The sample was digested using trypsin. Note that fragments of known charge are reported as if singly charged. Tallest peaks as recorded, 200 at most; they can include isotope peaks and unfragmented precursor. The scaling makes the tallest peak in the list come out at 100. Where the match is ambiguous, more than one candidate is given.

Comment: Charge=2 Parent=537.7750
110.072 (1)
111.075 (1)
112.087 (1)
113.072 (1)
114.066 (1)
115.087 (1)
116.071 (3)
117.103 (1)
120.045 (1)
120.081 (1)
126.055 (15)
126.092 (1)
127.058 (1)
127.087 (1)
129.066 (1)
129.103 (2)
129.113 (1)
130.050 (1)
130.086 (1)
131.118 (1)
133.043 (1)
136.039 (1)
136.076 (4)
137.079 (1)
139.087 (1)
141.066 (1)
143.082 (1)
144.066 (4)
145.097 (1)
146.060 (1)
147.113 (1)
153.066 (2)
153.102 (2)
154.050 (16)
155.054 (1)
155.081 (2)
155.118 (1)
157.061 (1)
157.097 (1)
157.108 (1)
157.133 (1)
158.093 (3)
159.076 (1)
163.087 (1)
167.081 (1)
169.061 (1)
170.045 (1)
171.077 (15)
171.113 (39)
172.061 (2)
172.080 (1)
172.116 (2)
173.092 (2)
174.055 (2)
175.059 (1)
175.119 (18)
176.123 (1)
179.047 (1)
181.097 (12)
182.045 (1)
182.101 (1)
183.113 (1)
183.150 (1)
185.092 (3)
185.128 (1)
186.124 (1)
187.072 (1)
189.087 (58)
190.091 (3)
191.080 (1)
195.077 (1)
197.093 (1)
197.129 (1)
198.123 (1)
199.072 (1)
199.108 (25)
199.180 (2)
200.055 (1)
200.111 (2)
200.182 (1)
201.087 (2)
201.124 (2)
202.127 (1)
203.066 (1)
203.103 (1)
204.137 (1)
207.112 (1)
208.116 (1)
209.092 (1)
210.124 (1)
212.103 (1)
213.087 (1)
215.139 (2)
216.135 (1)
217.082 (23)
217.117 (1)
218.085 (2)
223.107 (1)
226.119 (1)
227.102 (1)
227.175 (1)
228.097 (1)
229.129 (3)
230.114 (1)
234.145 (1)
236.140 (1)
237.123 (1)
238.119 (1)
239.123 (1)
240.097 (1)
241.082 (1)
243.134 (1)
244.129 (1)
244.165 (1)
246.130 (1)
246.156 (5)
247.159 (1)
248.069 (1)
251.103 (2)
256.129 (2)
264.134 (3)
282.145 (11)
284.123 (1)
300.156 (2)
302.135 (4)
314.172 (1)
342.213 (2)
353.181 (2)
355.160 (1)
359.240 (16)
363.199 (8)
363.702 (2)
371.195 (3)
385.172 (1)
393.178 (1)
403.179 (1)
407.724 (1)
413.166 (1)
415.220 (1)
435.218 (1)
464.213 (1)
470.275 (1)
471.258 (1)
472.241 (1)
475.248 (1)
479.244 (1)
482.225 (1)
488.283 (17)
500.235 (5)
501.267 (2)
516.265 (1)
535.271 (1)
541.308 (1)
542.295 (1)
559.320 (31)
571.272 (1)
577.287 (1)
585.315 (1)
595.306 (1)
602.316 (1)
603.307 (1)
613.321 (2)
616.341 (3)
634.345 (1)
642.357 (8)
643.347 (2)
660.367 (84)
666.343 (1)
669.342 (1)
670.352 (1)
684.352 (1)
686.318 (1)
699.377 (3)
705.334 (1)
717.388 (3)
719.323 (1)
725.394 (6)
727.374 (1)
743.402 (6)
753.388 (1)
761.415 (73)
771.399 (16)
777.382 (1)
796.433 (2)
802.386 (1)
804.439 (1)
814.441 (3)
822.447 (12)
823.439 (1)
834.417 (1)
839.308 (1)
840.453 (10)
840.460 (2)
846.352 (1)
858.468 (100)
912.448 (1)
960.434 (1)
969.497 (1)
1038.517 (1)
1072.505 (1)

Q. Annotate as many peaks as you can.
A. 858.47 (y8), 660.37 (y6), 761.42 (y7), 189.09 (a2), 171.11 (int(PT-CO)), 559.32 (y5), 199.11 (int(PT)), 217.08 (b2), 175.12 (y1), 488.28 (y4), 359.24 (y3), 181.10 (int(PT-H2O)), 282.15 (int(PTT-H2O)), 642.36 (y6-H2O), 743.40 (y7-H2O), 246.16 (y2), 500.24 (int(PTTAE)), 302.14 (int(TAE)), 185.09 (int(TT-H2O)), 190.09 (a2 isotope), 371.20 (int(PTTA)), 158.09 (y1-NH3), 229.13 (y2-NH3), 300.16 (int(PTT)), 172.12 (int(PT-CO) isotope), 613.32 (int(PTTAEI)), 215.14 (int(EI-CO)), 173.09 (int(TA)), 342.21 (y3-NH3), 155.08 (int(TA-H2O)), 200.11 (int(PT) isotope), 840.46 (y8-H2O), 201.09 (int(AE)), 643.35 (y6-NH3), 218.09 (b2 isotope), 243.13 (int(EI)), 969.50 (y9-H2O), 314.17 (int(AEI)), 203.10 (int(TT)), 415.22 (int(TAEI)), 199.07 (b2-H2O), 284.12 (int(TAE-H2O)), 112.09 (imm(R-NH3)), 145.10 (int(TA-CO)), 227.10 (int(EP)), 209.09 (int(EP-H2O)), 185.13 (int(IA)), 470.28 (y4-H2O), 176.12 (y1 isotope), 157.11 (y1-H2O), 471.26 (y4-NH3), 182.10 (int(PT-H2O) isotope), 542.30 (y5-NH3), 247.16 (y2 isotope), 129.11 (imm(R)), 541.31 (y5-H2O), 157.13 (int(IA-CO))

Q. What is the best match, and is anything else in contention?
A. SEPTTAEIAR
Confidence in the match: 0.99
Other possibilities: none

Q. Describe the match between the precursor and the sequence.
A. With a calculated m/z of 537.7749, the error comes to +0.1 ppm.

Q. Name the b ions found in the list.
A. b2.

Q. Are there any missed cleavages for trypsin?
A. No missed cleavages.

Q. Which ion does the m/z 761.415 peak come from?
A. The peak at m/z 761.415 belongs to y7, i.e. the last 7 residues (TTAEIAR), charge 1+.